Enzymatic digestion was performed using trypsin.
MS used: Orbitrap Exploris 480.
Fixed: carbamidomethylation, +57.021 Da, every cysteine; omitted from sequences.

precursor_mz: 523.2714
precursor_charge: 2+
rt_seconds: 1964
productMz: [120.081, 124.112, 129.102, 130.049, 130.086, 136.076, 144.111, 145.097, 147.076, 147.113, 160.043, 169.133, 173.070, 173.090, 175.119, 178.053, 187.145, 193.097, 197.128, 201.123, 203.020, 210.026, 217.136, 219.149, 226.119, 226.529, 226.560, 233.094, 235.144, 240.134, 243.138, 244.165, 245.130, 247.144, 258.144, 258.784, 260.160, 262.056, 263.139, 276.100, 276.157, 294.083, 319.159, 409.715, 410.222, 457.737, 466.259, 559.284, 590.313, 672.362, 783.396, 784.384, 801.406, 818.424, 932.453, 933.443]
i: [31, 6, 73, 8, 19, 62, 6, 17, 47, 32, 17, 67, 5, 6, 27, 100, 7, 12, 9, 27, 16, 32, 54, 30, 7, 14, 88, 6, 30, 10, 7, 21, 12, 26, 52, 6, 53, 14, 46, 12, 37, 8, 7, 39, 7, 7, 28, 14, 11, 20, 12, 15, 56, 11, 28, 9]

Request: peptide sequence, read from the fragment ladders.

Given a precursor m/z of 523.2714 and a charge of 2+, the neutral mass equals 1044.528 Da.

Stepping through the y ions from the C-terminus, beginning from water plus a proton (19.018):
y1 147.113: +128.095 = K
y2 244.165: +97.052 = P
y? 559.284: +315.119 = possibly E + W (order not shown)
y? 672.362: +113.078 = L/I
y? 801.406: +129.044 = E
y? 932.453: +131.047 = M
What is left from the last y ion to MH+: 113.08 = L/I

From these steps alone: LMEL[gap 315.119]PK. L stands for leucine or isoleucine, which have the same mass.

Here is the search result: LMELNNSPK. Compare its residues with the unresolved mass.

The gap of 315.119 is NNS, calculated 315.118.
Calculated mass 1044.527 Da; observed 1044.528 Da.

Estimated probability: 99%
What each peak is: y1-18 (129.102), y1-17 (130.086), y1 (147.113), a2 (217.136), y2 (244.165), b2 (245.130), y5 (559.284), y6 (672.362), y7-18 (783.396), y7-17 (784.384), y7 (801.406), y8 (932.453)